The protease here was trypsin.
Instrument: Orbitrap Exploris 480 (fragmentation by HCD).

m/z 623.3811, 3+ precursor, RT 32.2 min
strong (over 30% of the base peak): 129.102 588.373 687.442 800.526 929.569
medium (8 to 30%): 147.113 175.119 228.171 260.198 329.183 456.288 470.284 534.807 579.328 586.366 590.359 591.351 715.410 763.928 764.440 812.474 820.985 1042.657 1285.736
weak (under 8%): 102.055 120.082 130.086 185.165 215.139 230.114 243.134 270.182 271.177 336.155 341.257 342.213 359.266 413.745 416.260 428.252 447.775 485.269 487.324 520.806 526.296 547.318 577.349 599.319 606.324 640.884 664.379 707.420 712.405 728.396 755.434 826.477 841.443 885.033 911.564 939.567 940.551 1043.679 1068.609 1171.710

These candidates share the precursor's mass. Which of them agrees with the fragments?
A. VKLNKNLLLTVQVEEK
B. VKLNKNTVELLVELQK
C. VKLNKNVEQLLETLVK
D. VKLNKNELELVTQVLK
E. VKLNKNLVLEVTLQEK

VKLNKNELELVTQVLK, listed as D. The counts of b and y ions that match are 9 for A, 9 for B, 11 for C, 25 for D and 9 for E.

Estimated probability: 0.99
Assignments:
102.055	E immonium
129.102	y1-H2O
130.086	y1-NH3
147.113	y1
215.139	int. EL-CO
228.171	b2
230.114	int. TQ
243.134	int. EL
260.198	y2
329.183	int. VTQ
341.257	b3
359.266	y3
413.745	b7(2+)
428.252	int. VTQV
456.288	y8-H2O(2+)
470.284	b8(2+)
485.269	int. KNEL
487.324	y4
526.296	b9-NH3(2+)
534.807	b9(2+)
577.349	y10-H2O(2+)
588.373	y5
590.359	y15(3+)
591.351	b10(2+)
640.884	b11(2+)
687.442	y6
707.420	y12(2+)
755.434	b13(2+)
764.440	y13(2+)
800.526	y7
812.474	y14-NH3(2+)
820.985	y14(2+)
826.477	b7
885.033	y15(2+)
911.564	y8-H2O
929.569	y8
939.567	b8
1042.657	y9
1068.609	b9
1285.736	y11